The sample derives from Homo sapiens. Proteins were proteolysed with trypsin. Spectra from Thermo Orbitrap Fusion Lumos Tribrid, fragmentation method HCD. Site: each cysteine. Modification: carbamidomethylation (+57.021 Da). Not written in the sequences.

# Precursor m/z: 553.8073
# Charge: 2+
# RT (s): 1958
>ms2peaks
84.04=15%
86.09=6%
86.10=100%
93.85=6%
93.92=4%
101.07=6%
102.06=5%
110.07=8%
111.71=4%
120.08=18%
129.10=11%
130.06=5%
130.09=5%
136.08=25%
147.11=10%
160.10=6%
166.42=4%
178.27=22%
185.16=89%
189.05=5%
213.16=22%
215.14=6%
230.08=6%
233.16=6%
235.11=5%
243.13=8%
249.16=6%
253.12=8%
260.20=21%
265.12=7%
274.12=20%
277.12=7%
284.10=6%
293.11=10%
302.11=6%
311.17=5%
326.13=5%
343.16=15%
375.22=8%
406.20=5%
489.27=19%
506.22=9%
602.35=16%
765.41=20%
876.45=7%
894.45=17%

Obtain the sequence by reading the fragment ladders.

Precursor m/z 553.8073, charge 2+, neutral mass 1105.600 Da.

y ions read from the C-terminal end; the starting point is water plus a proton (19.018):
y1 147.11: +128.09 = K
y2 260.20: +113.09 = L/I
y3 375.22: +115.02 = D
y4 489.27: +114.05 = N
y5 602.35: +113.08 = L/I
y6 765.41: +163.06 = Y
y7 894.45: +129.04 = E
Step from the last y ion to MH+: 212.16 = a gap that could be L/I + V

Combined: [212.16]EYLNDLK. These steps give only the mass of each gap. Any L could be I.

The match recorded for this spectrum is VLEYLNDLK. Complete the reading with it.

212.16 Da is VL, whose residues add up to 212.152.
Calculated mass 1105.602 Da; observed 1105.600 Da.

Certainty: 0.99
Assigned peaks: [(84.04, "E-H2O immonium"), (86.10, "L/I immonium"), (102.06, "E immonium"), (129.10, "y1-H2O"), (130.09, "y1-NH3"), (136.08, "Y immonium"), (147.11, "y1"), (185.16, "a2"), (213.16, "b2"), (215.14, "internal LE-CO"), (230.08, "internal ND"), (243.13, "internal LE"), (260.20, "y2"), (265.12, "internal EY-CO"), (293.11, "internal EY"), (343.16, "internal LND"), (375.22, "y3"), (406.20, "internal LEY"), (489.27, "y4"), (506.22, "internal YLND"), (602.35, "y5"), (765.41, "y6"), (876.45, "y7-H2O"), (894.45, "y7")]